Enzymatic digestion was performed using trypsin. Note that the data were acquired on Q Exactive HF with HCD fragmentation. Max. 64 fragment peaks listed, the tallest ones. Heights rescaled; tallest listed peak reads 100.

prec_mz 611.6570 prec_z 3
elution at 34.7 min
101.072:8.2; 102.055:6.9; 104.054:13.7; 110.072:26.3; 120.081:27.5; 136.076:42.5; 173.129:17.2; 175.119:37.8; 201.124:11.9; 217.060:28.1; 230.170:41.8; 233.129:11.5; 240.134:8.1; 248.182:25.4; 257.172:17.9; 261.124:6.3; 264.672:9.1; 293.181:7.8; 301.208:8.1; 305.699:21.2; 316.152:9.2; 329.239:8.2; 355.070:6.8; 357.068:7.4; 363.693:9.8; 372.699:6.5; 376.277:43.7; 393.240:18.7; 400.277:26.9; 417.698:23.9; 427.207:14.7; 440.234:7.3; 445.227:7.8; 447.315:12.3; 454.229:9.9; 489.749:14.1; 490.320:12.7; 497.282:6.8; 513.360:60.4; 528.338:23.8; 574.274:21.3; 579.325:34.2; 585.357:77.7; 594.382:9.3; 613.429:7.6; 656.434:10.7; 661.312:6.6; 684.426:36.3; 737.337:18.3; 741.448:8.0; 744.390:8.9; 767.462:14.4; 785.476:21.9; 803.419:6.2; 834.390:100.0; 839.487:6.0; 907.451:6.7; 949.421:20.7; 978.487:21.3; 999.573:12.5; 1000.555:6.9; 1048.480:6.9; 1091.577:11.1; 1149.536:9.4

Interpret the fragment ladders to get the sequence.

Converting the precursor at m/z 611.6570 (3+) to neutral mass gives 1831.949 Da.

y ladder (C-terminus first), start = water + proton (19.018):
y1 175.119: +156.101 = R
y3 427.207: +252.088 = a gap that fits D + H (order open)
y4 574.274: +147.067 = F
y5 737.337: +163.063 = Y
y6 834.390: +97.053 = P
y7 949.421: +115.031 = D
y8 1048.480: +99.059 = V
y9 1149.536: +101.056 = T
Subtracting the last y ion from MH+: 683.42 = an unassigned stretch

b series, read from the N-terminus, starting from a proton (1.007):
b1 301.208: +300.201 = A with the terminal +229.16
b2 400.277: +99.069 = V
b3 528.338: +128.061 = Q
b4 585.357: +57.019 = G
b5 684.426: +99.069 = V
b6 785.476: +101.050 = T
b8 999.573: +214.097 = a gap that fits D + V (order open)

Together the steps give (tmt)-AVQGVTVDPYF(252.088 Da)R, with each open stretch written as its mass.

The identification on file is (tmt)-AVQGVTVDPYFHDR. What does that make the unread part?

- HD: calculated 252.086, observed 252.088
The whole peptide comes to 1831.942 Da, against 1831.949 measured.

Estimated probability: 99%
Explained peaks:
y1	175.119
y3	427.207
y4	574.274
y5	737.337
y6	834.390
y6^2+	417.698
y7	949.421
y8	1048.480
y9	1149.536
b1	301.208
b2	400.277
b3	528.338
b4	585.357
b5	684.426
b6	785.476
b8	999.573
b6-18	767.462
a5	656.434
internal VT-28	173.129
internal VT	201.124
internal PY-28	233.129
internal PY	261.124
internal TVD	316.152
imm Q	101.072
imm H	110.072
imm F	120.081
imm Y	136.076
tag ion	230.170